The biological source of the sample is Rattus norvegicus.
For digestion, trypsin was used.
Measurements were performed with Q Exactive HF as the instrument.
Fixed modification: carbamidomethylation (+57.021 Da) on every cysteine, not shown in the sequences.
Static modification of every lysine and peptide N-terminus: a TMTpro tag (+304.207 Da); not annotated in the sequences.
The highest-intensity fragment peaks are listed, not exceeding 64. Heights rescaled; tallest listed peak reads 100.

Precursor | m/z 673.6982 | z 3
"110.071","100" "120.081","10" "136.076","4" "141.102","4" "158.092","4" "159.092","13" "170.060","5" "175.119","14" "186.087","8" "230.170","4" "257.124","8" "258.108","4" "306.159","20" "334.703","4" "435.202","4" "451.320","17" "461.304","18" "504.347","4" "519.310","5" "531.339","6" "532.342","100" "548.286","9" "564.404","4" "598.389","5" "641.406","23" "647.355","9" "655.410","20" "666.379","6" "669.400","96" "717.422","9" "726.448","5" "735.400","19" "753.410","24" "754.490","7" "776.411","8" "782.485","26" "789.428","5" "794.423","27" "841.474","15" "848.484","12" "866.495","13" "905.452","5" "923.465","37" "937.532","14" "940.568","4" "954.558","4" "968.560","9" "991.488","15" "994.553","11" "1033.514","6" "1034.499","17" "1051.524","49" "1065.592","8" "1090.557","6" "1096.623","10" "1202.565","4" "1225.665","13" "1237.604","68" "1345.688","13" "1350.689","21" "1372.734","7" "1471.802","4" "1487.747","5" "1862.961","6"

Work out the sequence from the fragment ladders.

Precursor: m/z 673.6982; charge: 3+; neutral mass: 2018.073 Da.

Take water plus a proton (19.018) as the start and read the y series from the C-terminus:
y1 175.119: +156.101 = R
y2 306.159: +131.040 = M
y3 435.202: +129.043 = E
y4 548.286: +113.084 = L/I
y5 647.355: +99.069 = V
y6 794.423: +147.068 = F
y7 923.465: +129.042 = E
y8 1051.524: +128.059 = Q
y9 1237.604: +186.080 = W
y10 1350.689: +113.085 = L/I
y11 1487.747: +137.058 = H
How far from the last y ion to MH+? 531.33 = a gap, perhaps A + R, or L/I + N, or Q + V, after taking off the terminal +304.21

b series, read from the N-terminus, beginning at a proton (1.007):
b(n) 461.304: +460.297 = a gap, perhaps R, or G + V, after taking off the terminal +304.21
b(n) 532.342: +71.038 = A
b(n) 669.400: +137.058 = H
b(n) 782.485: +113.085 = L/I
b(n) 968.560: +186.075 = W
b(n) 1096.623: +128.063 = Q
b(n) 1225.665: +129.042 = E
b(n) 1372.734: +147.069 = F
b(n) 1471.802: +99.068 = V

So far the sequence reads [gap 460.297]AHLWQEFVLEMR, with masses in place of the unread parts. Each L may be isoleucine.

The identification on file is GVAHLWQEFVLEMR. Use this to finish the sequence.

460.297 = [+304.2071]-GV (calculated 460.297)
Calculated mass 2018.073 Da; observed 2018.073 Da.

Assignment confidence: very strong, 99%
Labelled peaks: y1+ 175.119, y2+ 306.159, y3+ 435.202, y4+ 548.286, y5+ 647.355, y6+ 794.423, y7+ 923.465, y8+ 1051.524, y9+ 1237.604, y10+ 1350.689, y11+ 1487.747, b2+ 461.304, b3+ 532.342, b4+ 669.400, b5+ 782.485, b6+ 968.560, b7+ 1096.623, b8+ 1225.665, b9+ 1372.734, b10+ 1471.802, y1-NH3+ 158.092, y6-H2O+ 776.411, y7-H2O+ 905.452, y8-H2O+ 1033.514, y8-NH3+ 1034.499, a3+ 504.347, a4+ 641.406, a5+ 754.490, a6+ 940.568, internal QE 258.108, immonium H 110.071, immonium F 120.081, immonium W 159.092